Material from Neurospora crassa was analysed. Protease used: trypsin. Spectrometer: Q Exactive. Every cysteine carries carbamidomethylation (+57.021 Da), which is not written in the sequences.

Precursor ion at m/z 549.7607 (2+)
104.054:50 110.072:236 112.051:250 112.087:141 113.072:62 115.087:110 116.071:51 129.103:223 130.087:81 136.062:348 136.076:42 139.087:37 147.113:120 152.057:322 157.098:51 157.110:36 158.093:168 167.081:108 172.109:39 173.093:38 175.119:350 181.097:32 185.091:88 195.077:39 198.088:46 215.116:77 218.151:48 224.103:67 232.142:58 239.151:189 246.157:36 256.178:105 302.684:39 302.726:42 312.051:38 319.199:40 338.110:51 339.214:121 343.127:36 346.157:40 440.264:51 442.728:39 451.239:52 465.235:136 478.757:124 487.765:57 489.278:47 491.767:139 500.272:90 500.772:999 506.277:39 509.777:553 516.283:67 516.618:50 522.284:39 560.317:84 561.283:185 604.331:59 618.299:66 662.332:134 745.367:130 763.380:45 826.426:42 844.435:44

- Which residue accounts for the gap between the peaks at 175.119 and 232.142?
  The gap is 57.023, which matches glycine (G), residue mass 57.021.

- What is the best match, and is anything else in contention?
  VRT[Phospho]TPTMGR
Probability: 98%

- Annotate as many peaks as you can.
  175.119: y1 | 232.142: y2 | 561.283: y5 | 662.332: y6 | 256.178: b2 | 157.110: y1-H2O | 158.093: y1-NH3 | 215.116: y2-NH3 | 346.157: y3-NH3 | 224.103: y4-NH3^2+ | 745.367: y7-H3PO4 | 451.239: y8-H3PO4^2+ | 239.151: b2-NH3 | 339.214: b3-H3PO4 | 440.264: b4-H3PO4 | 826.426: b8-H3PO4 | 500.772: precursor-H3PO4^2+ | 104.054: imm M | 112.087: imm R-NH3

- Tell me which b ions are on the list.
  b2.